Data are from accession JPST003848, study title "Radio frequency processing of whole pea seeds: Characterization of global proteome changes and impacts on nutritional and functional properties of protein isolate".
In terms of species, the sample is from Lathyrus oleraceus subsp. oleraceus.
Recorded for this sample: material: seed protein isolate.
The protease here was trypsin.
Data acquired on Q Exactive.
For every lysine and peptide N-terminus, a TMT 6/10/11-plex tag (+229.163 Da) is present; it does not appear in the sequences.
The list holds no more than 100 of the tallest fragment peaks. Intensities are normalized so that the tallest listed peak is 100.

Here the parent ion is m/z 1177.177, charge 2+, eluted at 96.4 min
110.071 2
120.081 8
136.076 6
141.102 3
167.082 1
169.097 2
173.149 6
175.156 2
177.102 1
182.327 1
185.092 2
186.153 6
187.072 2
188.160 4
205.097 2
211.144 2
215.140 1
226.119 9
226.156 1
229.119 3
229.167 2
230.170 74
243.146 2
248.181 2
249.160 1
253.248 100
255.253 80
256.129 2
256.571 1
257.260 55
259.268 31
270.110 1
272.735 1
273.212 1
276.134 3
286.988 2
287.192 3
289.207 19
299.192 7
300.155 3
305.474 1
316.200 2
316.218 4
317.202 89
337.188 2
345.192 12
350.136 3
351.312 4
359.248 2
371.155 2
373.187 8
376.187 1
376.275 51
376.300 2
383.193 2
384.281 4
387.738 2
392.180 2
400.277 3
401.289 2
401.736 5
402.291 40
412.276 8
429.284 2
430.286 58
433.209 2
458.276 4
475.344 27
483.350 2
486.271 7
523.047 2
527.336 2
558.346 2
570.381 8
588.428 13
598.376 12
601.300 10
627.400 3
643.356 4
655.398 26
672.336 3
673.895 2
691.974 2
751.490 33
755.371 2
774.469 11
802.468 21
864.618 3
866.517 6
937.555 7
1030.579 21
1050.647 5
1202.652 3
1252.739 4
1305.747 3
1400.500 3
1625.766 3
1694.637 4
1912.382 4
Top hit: SLPAGFLDATTLADYLVK
Estimated probability: 99%
Competing matches: nothing close
PTMs: only the fixed ones
Formula: C104[13C]8H179N21[15N]2O31
Calculated mass: 2352.3346 Da
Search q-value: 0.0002
Taxon: Pisum sativum
Neutral mass: 2352.339 Da
Peak assignments:
mz,ion
120.081,imm F
136.076,imm Y
141.102,PA-CO internal
169.097,PA internal
177.102,GF-CO internal
187.072,DA internal
205.097,GF internal
211.144,LP internal
215.140,TL internal
226.119,PAG internal
229.119,LD internal
230.170,intact tag
276.134,AGF internal
289.207,a1
300.155,LDA internal
317.202,b1
350.136,ADY internal
359.248,y1-NH3
373.187,PAGF internal
376.187,FLD internal
376.275,y1
392.180,DYL internal
402.291,a2
412.276,b2-H2O
430.286,b2
433.209,GFLD internal
475.344,y2
486.271,PAGFL internal
527.336,b3
570.381,a4
588.428,y3
598.376,b4
601.300,PAGFLD internal
627.400,a5
655.398,b5
751.490,y4
774.469,a6
802.468,b6
866.517,y5
937.555,y6
1030.579,b8
1050.647,y7
1202.652,b10
1252.739,y9